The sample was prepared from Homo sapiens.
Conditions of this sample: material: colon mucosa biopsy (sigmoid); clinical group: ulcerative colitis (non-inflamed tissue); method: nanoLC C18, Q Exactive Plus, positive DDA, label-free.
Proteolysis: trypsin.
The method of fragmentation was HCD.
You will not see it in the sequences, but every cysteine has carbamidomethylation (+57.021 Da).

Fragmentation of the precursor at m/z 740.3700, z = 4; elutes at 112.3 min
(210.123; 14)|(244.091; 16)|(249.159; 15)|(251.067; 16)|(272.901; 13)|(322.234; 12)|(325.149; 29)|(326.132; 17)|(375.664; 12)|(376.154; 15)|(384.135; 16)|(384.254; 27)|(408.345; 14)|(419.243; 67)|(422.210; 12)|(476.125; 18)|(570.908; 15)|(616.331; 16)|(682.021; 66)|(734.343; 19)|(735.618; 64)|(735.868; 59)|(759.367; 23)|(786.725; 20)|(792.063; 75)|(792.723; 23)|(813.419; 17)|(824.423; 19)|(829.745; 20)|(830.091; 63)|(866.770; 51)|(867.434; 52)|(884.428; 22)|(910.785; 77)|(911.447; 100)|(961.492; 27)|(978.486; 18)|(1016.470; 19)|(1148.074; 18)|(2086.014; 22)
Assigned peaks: 419.243 = y3 +IMR; 210.123 = y3++; 734.343 = y6 +AED; 961.492 = y8 +NL; 682.021 = y17+++; 792.063 = y20+++ +TND; 829.745 = y21+++ +L; 910.785 = y23+++ +DQ; 1148.074 = b20++; 325.149 = b3-H2O; 326.132 = b3-NH3; 735.618 = prec-H2O++++; 735.868 = prec-NH3++++; 244.091 = internal DQ
Likeliest peptide: QVDQLTNDKARVEVERDNLAEDIMR via the M+1 peak
Match probability: 45%
Other possibilities: QVDQLTN(deam)DKARVEVERDNLAEDIMR [15%]; QVDQ(deam)LTNDKARVEVERDNLAEDIMR [15%]; QVDQLTNDKARVEVERDN(deam)LAEDIMR [10%]
Organism: Homo sapiens